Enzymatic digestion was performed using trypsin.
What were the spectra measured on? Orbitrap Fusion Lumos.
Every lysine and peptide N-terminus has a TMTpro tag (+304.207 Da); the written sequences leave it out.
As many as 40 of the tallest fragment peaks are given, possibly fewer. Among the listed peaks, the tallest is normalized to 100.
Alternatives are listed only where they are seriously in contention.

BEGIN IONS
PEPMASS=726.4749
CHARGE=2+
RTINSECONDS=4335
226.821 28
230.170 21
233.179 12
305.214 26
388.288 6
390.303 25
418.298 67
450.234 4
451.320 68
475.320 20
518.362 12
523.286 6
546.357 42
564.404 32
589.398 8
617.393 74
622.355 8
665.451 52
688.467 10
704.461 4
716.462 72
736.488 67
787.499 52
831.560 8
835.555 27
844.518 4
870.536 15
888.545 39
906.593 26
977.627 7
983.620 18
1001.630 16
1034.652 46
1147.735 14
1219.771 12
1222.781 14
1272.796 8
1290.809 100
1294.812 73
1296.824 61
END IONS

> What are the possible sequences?
LGAAVATLK [99%]

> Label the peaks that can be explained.
b(4) 617.39, b(5) 716.46, y(1) 451.32, y(4) 736.49, b(1) 418.30, b(6) 787.50, y(3) 665.45, y(8) 1034.65, b(3) 546.36, b(7) 888.55, y(2) 564.40, y(5) 835.56, whole tag 305.21, y(6) 906.59, a(1) 390.30, b(2) 475.32, b(8)-H2O 983.62, b(8) 1001.63, b(7)-H2O 870.54, a(3) 518.36, a(5) 688.47, a(4) 589.40, y(7) 977.63

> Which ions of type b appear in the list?
b1, b2, b3, b4, b5, b6, b7 and b8.

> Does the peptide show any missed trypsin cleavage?
No missed cleavages.

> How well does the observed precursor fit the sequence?
The calculated m/z equals 726.4757; accordingly, the error equals -1.1 ppm.